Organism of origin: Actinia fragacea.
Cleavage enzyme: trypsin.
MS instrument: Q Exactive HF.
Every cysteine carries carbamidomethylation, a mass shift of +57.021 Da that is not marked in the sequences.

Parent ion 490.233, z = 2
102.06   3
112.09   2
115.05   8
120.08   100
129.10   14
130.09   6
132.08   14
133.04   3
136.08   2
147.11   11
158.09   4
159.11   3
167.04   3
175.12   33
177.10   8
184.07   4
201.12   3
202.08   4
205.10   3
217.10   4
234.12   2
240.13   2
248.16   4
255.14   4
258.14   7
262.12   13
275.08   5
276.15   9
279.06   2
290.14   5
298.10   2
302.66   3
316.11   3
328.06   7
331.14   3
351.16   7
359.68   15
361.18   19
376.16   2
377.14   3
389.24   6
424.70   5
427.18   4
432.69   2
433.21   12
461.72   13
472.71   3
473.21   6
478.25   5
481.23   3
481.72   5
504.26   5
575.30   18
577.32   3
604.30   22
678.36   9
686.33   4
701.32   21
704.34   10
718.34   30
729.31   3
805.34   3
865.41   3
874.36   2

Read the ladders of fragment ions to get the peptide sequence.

The precursor appears at m/z 490.233 with charge 2+; its neutral mass is 978.451 Da.

y ladder from the C-terminus, baseline water + proton = 19.018:
y1 175.12: +156.10 = R
y2 290.14: +115.02 = D
y3 361.18: +71.04 = A
y5 604.30: +243.12 = a gap consistent with D + K, or G + W, or R + S
y6 718.34: +114.04 = N
y7 865.41: +147.07 = F
From the final y ion to the whole peptide (MH+): 114.05 = maybe N, or G + G

The b-ion series, read from the N-terminus, with a start of 1.007 (one proton):
b ion 115.05: +114.04 = maybe N, or G + G
b ion 262.12: +147.07 = F
b ion 376.16: +114.04 = N
b ion 805.34: +429.18 = a gap, left open
What remains between the final b ion and the whole peptide (MH+, less water)? 156.11 = R

Partial sequence: [114.04 Da]FN[243.12 Da]ADR.

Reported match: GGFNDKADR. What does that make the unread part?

GG weighs 114.043, for the gap of 114.04.
DK weighs 243.122, for the gap of 243.12.
Total: 978.452 Da calculated, 978.451 Da from the precursor.

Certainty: 99%
Annotation: y1 (175.12); y2 (290.14); y3 (361.18); y5 (604.30); y5^2 (302.66); y6 (718.34); y6^2 (359.68); y7 (865.41); y7^2 (433.21); y8^2 (461.72); b2 (115.05); b3 (262.12); b4 (376.16); b8 (805.34); y1-17 (158.09); y6-17 (701.32); y6-17^2 (351.16); y7-17^2 (424.70); a3 (234.12); p-18^2 (481.23); p-17^2 (481.72); int GF-28 (177.10); int GF (205.10); int FND (377.14); imm R-17 (112.09); imm F (120.08)